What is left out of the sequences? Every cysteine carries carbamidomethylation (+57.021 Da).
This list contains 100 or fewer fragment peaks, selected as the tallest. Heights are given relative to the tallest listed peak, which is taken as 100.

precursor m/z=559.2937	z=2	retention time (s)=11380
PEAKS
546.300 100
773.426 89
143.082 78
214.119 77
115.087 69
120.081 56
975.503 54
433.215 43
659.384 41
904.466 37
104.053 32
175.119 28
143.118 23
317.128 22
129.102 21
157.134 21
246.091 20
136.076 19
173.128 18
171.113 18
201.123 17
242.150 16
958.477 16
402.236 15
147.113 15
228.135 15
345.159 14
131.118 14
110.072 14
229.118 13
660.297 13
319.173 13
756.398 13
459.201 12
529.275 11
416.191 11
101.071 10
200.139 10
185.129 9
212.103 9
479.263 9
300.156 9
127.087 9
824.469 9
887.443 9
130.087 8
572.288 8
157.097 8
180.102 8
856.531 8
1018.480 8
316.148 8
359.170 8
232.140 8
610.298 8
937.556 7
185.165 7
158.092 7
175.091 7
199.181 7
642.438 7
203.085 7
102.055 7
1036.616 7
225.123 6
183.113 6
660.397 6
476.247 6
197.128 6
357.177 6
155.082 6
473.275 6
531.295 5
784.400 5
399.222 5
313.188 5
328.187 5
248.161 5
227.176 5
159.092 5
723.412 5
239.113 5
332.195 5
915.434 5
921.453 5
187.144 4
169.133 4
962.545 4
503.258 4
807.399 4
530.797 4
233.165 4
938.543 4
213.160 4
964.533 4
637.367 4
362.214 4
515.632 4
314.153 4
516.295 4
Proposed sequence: [Carbamyl]-VAMNILNSGR
Certainty: confident, 99%
PTMs: carbamylation on the N-terminus; Chemical formula: C45H80N16O15S; Monoisotopic mass: 1116.5710 Da; Precursor error: +1.7 ppm; Source protein: Complex I assembly factor ACAD9, mitochondrial (ACAD9, Q9H845); Residues: 295-304; Precursor neutral mass: 1116.573 Da
What each peak is: 104.05 [immonium M], 115.09 [a1], 143.08 [b1], 158.09 [y1-17], 175.09 [int AM-28], 175.12 [y1], 199.18 [int IL-28], 200.14 [int NI-28], 203.09 [int AM], 214.12 [b2], 227.18 [int IL], 228.14 [int NI], 232.14 [y2], 246.09 [int MN], 317.13 [int AMN], 319.17 [y3], 345.16 [b3], 416.19 [y4-17], 433.22 [y4], 459.20 [b4], 529.28 [y5-17], 546.30 [y5], 572.29 [b5], 659.38 [y6], 756.40 [y7-17], 773.43 [y7], 887.44 [y8-17], 904.47 [y8], 958.48 [y9-17], 975.50 [y9]

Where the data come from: Sampled organism(s): Homo sapiens. SDS lysis, acetone precipitation, LysC/trypsin digestion, C18 StageTip desalting; single-run 250 min nanoLC gradient on Q Exactive / Q Exactive HF, top-5 HCD, Orbitrap. Sample conditions: material: cell line; strain: SNU119. Proteins were subjected to digestion with trypsin. The experiment used HCD for fragmentation.